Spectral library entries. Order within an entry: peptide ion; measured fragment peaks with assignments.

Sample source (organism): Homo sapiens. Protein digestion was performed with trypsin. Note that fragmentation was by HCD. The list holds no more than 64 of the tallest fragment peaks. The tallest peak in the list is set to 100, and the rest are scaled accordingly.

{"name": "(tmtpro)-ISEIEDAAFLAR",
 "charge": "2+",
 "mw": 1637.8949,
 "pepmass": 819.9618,
 "mz_values": [110.071,120.081,136.076,156.077,158.092,159.092,175.119,229.130,230.171,233.182,235.119,253.130,305.216,319.140,323.227,380.730,388.290,390.305,404.284,416.249,418.300,433.211,433.275,451.322,465.783,494.293,517.369,546.358,577.344,619.412,631.410,634.374,647.442,648.382,659.442,721.367,747.458,760.453,763.408,788.487,792.446,831.488,892.455,930.555,987.582,991.526,1005.535,1058.619,1062.562,1133.602,1134.586,1189.656,1221.607,1334.694,1358.695,1460.742,1464.762,1466.751,1476.764,1477.766,1478.764,1481.774,1482.777,1483.780],
 "intensity_values": [48,32,39,60,8,12,48,7,16,10,8,8,29,13,9,10,8,19,11,11,26,6,6,24,6,11,7,9,7,17,7,20,7,100,9,14,16,12,18,8,6,22,7,8,7,19,14,13,9,16,8,6,33,7,7,11,8,8,16,52,63,41,42,51],
 "assignment": ["","immonium F","","","y1-NH3","","y1","y2-NH3","","","","","tag ion","","","","","a1","","","b1","","","","","","","","y5","","","b3","","y6","","","b4","","y7","","","","y8","","","b6","y9","","b7","b8","y10","","y11","","","","","","","","","","",""]}
P(correct): 0.90

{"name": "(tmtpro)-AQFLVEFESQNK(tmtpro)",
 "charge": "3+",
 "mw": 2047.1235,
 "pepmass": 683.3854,
 "mz_values": [110.071,120.081,136.076,159.091,169.134,175.119,183.148,199.071,201.123,216.098,227.744,229.118,230.170,231.113,233.129,249.123,259.107,272.172,277.118,305.216,323.226,326.695,337.150,376.254,382.735,383.239,386.221,388.288,400.218,418.300,433.273,436.258,451.322,456.760,504.312,506.293,522.360,549.287,550.391,564.405,565.364,570.817,622.325,624.389,651.379,652.383,662.368,670.851,677.398,706.373,716.384,737.474,764.465,765.468,780.455,781.459,787.501,799.430,863.537,864.539,893.469,992.579,993.580,994.585],
 "intensity_values": [60,100,39,10,6,13,5,7,6,8,5,12,11,9,6,10,5,7,9,19,6,6,7,10,5,10,6,14,29,9,8,6,67,12,32,7,5,11,7,10,28,15,5,6,47,56,24,12,5,10,5,5,33,47,9,11,10,9,10,16,5,5,12,16],
 "assignment": ["","immonium F","","","","","","","","","","","","","","","","","","tag ion","","","","b1","","","","","","","","","y1","","b2","","","","","","y2","","","","b3","","","","","","","","b4","","y4","","","","b5","","","b6","",""]}
P(correct): 0.99

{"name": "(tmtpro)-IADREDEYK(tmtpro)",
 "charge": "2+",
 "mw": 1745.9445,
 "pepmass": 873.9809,
 "mz_values": [176.316,227.745,230.172,232.179,233.182,305.216,390.306,392.246,418.300,451.321,489.337,572.302,604.363,614.387,657.829,678.342,704.386,718.442,743.428,760.462,843.964,852.970,858.450,864.971,865.468,889.508,906.533,907.516,911.470,932.548,982.460,983.457,986.472,987.502,988.477,1004.534,1133.575,1143.601,1258.622,1268.634,1296.643,1314.654,1355.676,1442.733,1514.784,1517.785,1525.787,1526.786,1567.800,1568.787,1571.802,1572.808,1573.807,1574.804,1584.822,1585.814,1586.811,1589.824,1590.826,1591.828,1613.812,1614.812,1615.811,1616.812],
 "intensity_values": [4,4,11,3,5,10,4,11,8,9,4,18,12,7,4,6,4,5,14,6,4,3,4,6,20,3,6,4,6,5,6,6,4,12,7,43,16,11,4,5,6,18,14,6,10,11,3,4,6,19,10,11,11,12,30,82,100,52,59,67,3,5,5,6],
 "assignment": ["","","","","","tag ion","a1","","b1","y1","b2","y6 2+","b3","y2","","","","","y3","b4","","","y4","parent-H2O 2+","parent-NH3 2+","b5","","","","","","","","y5","","b6","b7","y6","y7","","b8","","","","","","","","","","","","","","","","","","","","","","",""]}
P(correct): 0.99

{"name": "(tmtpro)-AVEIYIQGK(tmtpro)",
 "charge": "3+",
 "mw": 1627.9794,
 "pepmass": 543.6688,
 "mz_values": [110.071,119.049,120.081,136.070,136.075,141.066,159.091,169.061,175.159,194.649,226.165,227.752,230.172,242.150,249.160,254.675,279.176,291.740,302.686,305.215,309.699,345.718,348.259,357.084,359.366,375.248,376.254,388.290,390.303,404.030,418.300,434.261,451.321,462.264,464.758,475.321,490.335,507.339,508.343,515.330,532.343,564.405,566.345,576.369,603.360,604.363,604.428,618.388,619.374,636.401,646.385,689.453,717.330,717.447,734.917,737.418,749.483,789.462,852.515,880.509,912.556,951.090,993.596,1192.217],
 "intensity_values": [2,2,8,1,100,1,5,2,1,4,5,3,10,4,7,6,1,1,1,8,17,1,3,1,1,1,15,6,1,1,4,1,23,1,2,17,1,2,60,1,8,2,2,5,3,95,2,5,19,26,5,11,2,81,2,1,6,1,6,29,1,1,1,1],
 "assignment": ["","","","","immonium Y","","","","","","y1 2+","","","int. IQ","","y2 2+","","","","tag ion","","","a1","","","y4 2+","b1","","","","","","y1","","","b2","y2-H2O","","y2","","","","","a3","","b3","","y3-H2O","y3-NH3","y3","","a4","","b4","","","y4","","a5","b5","y5","","b6",""]}
P(correct): 0.99